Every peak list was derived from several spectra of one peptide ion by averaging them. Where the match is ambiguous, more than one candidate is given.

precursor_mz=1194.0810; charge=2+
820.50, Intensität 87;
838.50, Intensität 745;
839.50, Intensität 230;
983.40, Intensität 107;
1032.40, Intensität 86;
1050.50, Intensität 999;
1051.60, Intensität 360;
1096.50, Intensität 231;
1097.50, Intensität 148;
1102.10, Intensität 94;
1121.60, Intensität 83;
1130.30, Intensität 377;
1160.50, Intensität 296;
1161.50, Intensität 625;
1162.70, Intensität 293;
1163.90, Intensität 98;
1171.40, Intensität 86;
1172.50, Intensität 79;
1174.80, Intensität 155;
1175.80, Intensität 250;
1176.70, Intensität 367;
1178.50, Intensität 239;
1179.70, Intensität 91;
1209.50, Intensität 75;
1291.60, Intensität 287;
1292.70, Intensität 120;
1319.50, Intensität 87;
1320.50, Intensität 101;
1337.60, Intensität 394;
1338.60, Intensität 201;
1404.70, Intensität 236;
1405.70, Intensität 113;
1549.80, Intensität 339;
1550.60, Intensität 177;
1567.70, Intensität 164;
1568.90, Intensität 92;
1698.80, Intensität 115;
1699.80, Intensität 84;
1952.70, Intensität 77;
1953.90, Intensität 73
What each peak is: y7 (838.50), y9 +PD (1050.50), y10 +Q (1178.50), y11 +I (1291.60), y12 +L (1404.70), y13 +Y (1567.70), y14 +M (1698.80), y20++ (1130.30), b9 (983.40), b10 +L (1096.50), b11 +I (1209.50), b12 +Q (1337.60), b14 +PD (1549.80), b18 (1952.70), y9-H2O (1032.40), y10-H2O (1160.50), y10-NH3 (1161.50), b12-H2O (1319.50), b12-NH3 (1320.50), b8 or y7-H2O (820.50), y7 M+1 (839.50), y9 M+1 (1051.60), b10 M+1 (1097.50), y10-NH3 M+1 (1162.70), y10 M+1 (1179.70), y11 M+1 (1292.70), b12 M+1 (1338.60), y12 M+1 (1405.70), y14 M+1 (1699.80)
What it could be:
1) KGGETSEMYLIQPDTSSKPYR	highly likely
Modifications: none
Calculated monoisotopic mass: 2386.1475 Da
Bond coverage: 9 of 20
From protein: Fibrinogen beta chain (Fgb, P14480)

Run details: The sample was obtained from Rattus norvegicus. Fragmentation mode: CID. The fragment scans are low resolution (about ±0.5 m/z).